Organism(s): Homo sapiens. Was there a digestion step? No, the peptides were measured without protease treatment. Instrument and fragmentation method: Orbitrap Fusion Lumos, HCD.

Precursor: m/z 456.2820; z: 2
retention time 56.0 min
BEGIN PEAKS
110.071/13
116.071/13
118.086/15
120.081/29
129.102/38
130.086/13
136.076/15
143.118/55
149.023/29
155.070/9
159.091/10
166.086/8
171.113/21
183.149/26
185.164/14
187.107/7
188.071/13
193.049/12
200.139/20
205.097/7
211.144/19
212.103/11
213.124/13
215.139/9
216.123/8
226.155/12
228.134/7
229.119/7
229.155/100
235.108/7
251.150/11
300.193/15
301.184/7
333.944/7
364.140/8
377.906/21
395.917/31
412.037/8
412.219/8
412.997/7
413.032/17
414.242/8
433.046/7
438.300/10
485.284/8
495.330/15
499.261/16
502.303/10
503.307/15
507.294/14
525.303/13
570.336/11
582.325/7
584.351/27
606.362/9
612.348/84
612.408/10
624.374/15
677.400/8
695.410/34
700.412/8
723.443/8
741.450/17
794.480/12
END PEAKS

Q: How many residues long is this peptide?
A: Length: 9 residues.

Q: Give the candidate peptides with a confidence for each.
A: AVEGPKLVV
Est. probability: 0.99
Next best: none

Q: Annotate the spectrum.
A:
  118.086 y1
  143.118 a2
  171.113 b2
  582.325 b6
  612.408 y6
  677.400 b7-H2O
  695.410 b7
  723.443 y7-H2O
  741.450 y7
  794.480 b8